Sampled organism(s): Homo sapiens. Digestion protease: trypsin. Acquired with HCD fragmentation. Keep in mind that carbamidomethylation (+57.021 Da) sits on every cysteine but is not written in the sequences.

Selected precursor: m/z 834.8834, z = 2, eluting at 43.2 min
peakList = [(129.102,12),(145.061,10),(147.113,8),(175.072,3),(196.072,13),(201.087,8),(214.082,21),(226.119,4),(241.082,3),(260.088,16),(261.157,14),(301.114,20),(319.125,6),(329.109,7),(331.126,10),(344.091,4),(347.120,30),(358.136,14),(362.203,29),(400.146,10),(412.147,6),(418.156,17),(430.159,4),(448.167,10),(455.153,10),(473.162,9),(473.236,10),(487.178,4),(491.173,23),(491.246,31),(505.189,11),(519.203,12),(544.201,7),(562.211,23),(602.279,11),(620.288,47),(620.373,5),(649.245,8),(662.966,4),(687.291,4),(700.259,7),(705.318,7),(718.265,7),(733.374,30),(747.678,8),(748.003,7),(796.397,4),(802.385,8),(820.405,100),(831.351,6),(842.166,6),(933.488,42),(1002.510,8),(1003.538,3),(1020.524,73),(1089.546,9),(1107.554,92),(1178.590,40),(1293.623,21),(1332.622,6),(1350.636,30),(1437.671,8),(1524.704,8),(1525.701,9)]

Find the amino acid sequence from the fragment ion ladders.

The precursor ion (m/z 834.8834, charge 2+) has a neutral mass of 1667.752 Da.

Reading from the C-terminal end, the y series starts at water plus a proton (19.018):
y1 147.113: +128.095 = K
y2 261.157: +114.044 = N
y3 362.203: +101.046 = T
y4 491.246: +129.043 = E
y5 620.288: +129.042 = E
y6 733.374: +113.086 = L/I
y7 820.405: +87.031 = S
y8 933.488: +113.083 = L/I
y9 1020.524: +87.036 = S
y10 1107.554: +87.030 = S
y11 1178.590: +71.036 = A
y12 1293.623: +115.033 = D
y13 1350.636: +57.013 = G
y14 1437.671: +87.035 = S
y15 1524.704: +87.033 = S
MH+ - last y ion: 144.06 = maybe G + S; order not shown

The b series is read from the N-terminus and starts from a proton (1.007):
b 145.061: +144.054 = maybe G + S; order not shown
b 319.125: +174.064 = possibly S + S
b 491.173: +172.048 = maybe D + G; order not shown
b 562.211: +71.038 = A
b 649.245: +87.034 = S

Combined: (144.054 Da)SSGDASSLSLEETNK. These steps give only the mass of each gap. L is written for L/I.

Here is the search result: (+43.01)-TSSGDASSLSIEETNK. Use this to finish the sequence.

The gap of 144.054 is (+43.01)-T, calculated 144.053.
Total: 1667.749 Da calculated, 1667.752 Da from the precursor.

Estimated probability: 0.99
Matched peaks: 820.405: y7, 1107.554: y10, 1020.524: y9, 620.288: y5, 933.488: y8, 1178.590: y11, 491.246: y4, 1350.636: y13, 733.374: y6, 347.120: int(SSGD), 362.203: y3, 491.173: b5, 562.211: b6, 214.082: b2-H2O, 1293.623: y12, 301.114: b3-H2O, 260.088: int(SGD), 261.157: y2, 358.136: b4-H2O, 129.102: y1-H2O, 602.279: y5-H2O, 331.126: int(SGDA), 145.061: b1, 473.236: y4-H2O, 1525.701: y15 13C, 473.162: b5-H2O, 1089.546: y10-H2O, 147.113: y1, 1437.671: y14, 649.245: b7, 1002.510: y9-H2O, 1524.704: y15, 718.265: b8-H2O, 544.201: b6-H2O, 319.125: b3, 1332.622: y13-H2O, 831.351: b9-H2O, 175.072: int(SS)